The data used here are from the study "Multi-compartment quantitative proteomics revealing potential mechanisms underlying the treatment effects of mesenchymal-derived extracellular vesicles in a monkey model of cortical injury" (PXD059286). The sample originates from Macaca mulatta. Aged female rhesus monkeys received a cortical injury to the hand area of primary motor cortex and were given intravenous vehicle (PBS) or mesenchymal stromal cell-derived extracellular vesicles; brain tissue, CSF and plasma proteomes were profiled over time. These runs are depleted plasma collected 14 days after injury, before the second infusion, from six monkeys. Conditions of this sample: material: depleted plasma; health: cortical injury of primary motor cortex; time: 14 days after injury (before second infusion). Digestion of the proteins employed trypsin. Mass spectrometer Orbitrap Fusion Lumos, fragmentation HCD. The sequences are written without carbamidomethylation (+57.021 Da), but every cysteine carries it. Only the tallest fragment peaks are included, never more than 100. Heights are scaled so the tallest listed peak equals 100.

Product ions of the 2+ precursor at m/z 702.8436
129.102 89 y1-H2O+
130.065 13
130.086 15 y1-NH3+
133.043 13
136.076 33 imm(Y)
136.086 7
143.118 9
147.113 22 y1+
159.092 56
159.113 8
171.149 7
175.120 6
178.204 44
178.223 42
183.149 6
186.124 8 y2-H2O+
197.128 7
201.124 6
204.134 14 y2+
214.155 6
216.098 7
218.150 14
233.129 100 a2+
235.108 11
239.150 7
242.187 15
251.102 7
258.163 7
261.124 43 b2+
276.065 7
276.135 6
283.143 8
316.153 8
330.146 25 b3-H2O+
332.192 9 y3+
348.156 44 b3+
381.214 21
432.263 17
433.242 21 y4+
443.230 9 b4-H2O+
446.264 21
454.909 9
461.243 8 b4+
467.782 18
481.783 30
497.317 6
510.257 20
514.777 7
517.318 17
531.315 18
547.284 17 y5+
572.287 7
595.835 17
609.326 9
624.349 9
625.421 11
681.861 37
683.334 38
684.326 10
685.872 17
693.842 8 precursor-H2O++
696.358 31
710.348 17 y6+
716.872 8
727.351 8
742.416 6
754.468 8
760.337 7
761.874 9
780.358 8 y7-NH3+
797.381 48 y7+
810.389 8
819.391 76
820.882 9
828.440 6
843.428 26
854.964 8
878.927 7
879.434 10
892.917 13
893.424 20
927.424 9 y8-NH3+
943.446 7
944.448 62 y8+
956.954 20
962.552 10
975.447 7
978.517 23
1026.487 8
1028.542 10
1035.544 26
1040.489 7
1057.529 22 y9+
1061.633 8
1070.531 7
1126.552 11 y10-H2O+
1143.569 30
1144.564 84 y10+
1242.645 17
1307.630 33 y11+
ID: PYSLFSYNTQGK (near certain)
Modifications: none
Monoisotopic mass: 1403.6721 Da
Mass error: +0.4 ppm
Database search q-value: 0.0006
Species: Macaca mulatta
Stretches of unproven order: none